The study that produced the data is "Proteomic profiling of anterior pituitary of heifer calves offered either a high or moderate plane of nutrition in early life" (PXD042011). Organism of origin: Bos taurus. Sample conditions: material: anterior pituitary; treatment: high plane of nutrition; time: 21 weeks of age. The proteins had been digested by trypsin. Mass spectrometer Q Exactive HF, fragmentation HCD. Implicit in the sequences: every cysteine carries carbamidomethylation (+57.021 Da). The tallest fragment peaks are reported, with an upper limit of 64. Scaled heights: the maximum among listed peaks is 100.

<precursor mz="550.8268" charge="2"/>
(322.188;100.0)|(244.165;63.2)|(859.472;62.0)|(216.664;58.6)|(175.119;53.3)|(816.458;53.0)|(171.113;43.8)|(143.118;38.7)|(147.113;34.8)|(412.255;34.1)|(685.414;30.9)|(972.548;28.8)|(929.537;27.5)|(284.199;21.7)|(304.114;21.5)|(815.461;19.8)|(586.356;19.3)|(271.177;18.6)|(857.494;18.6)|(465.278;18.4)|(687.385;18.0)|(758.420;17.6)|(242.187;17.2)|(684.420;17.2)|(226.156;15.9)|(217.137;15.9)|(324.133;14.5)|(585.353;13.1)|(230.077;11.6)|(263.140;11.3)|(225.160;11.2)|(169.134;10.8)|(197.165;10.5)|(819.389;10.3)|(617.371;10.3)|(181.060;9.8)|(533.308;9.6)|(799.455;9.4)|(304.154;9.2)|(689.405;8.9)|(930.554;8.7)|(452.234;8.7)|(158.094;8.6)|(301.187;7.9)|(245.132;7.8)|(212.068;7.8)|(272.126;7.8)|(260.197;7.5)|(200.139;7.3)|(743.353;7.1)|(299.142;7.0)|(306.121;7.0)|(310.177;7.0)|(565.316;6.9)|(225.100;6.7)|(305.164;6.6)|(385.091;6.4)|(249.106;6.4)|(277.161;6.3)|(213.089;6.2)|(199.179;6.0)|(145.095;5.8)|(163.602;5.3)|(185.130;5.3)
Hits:
1. KLTAFQPAPK - 99%
Molecular formula: C52H85N13O13
Explained intensity: 28%
Backbone bonds with an ion: 7 of 9
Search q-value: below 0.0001
Source protein: Pyrroline-5-carboxylate reductase 1, mitochondrial (PYCR1, Q58DT4)
Organism: Bos taurus
What each peak is: 147.113 (y1); 225.160 (b2-NH3); 226.156 (y2-H2O); 242.187 (b2); 244.165 (y2); 412.255 (y4); 687.385 (y6); 689.405 (b6); 758.420 (y7); 857.494 (b8); 859.472 (y8); 972.548 (y9)